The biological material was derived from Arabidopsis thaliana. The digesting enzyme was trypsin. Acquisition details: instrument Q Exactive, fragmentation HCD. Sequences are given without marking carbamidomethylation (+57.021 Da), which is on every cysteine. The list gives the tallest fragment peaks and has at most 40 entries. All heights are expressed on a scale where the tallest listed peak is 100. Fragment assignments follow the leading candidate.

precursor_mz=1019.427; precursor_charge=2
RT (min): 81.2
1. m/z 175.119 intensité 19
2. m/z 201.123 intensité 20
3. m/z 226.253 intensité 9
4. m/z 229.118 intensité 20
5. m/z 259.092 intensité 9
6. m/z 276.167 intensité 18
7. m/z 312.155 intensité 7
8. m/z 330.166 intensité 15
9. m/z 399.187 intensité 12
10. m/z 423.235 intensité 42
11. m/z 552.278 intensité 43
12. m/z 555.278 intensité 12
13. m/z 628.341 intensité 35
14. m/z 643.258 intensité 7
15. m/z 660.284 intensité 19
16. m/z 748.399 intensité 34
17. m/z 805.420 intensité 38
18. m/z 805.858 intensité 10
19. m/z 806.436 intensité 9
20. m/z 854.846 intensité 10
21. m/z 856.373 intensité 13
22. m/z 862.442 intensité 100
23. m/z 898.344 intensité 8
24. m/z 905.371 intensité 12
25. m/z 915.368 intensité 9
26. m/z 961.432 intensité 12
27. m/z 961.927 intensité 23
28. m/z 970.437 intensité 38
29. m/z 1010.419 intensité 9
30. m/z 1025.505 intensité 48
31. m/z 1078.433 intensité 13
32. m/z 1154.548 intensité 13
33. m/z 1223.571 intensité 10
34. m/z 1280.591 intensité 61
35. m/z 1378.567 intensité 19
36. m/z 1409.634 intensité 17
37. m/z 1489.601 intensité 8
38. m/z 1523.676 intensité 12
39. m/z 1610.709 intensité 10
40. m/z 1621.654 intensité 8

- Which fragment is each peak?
  175.119 y1+, 276.167 y2+, 423.235 y3+, 552.278 y4+, 748.399 y6+, 805.420 y7+, 862.442 y8+, 1025.505 y9+, 1154.548 y10+, 1378.567 y12+, 1621.654 y14+, 854.846 y15++, 905.371 y16++, 229.118 b2+, 330.166 b3+, 660.284 b6+, 1223.571 y11-H3PO4+, 1280.591 y12-H3PO4+, 1409.634 y13-H3PO4+, 1489.601 y13-H2O+, 1523.676 y14-H3PO4+, 1610.709 y15-H3PO4+, 805.858 y15-H3PO4++, 312.155 b3-H2O+, 399.187 b4-H2O+, 643.258 b6-NH3+, 915.368 b9-H3PO4+, 1078.433 b10-H3PO4+, 201.123 a2+, 970.437 precursor-H3PO4++, 1010.419 precursor-H2O++

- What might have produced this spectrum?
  {"DLTSNEGS(ph)EYGGPVEFTR": "confident, 99%"}

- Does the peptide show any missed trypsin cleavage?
  The peptide contains none.

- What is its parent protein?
  Kinesin-like protein KIN-14M (KIN14M, P46864), residues 19 to 36.